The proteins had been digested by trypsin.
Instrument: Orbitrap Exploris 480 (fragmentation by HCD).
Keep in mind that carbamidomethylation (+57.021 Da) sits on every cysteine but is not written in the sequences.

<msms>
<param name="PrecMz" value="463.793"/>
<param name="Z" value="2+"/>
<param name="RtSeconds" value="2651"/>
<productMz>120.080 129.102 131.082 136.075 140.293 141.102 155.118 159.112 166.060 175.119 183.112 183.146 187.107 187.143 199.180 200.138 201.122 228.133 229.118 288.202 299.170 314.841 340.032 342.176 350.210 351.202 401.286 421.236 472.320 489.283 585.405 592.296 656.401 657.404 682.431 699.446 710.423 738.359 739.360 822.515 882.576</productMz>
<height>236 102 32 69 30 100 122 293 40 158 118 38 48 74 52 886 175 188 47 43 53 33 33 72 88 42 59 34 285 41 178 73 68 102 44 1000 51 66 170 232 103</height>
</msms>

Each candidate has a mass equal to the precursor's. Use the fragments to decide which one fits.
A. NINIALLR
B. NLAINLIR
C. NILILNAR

A fits best.

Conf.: very high
Interpreted peaks:
y1 175.119
a2 200.138
b2 228.133
y2 288.202
internal NIA 299.170
b3 342.176
y3 401.286
y4 472.320
y5 585.405
y6-NH3 682.431
y6 699.446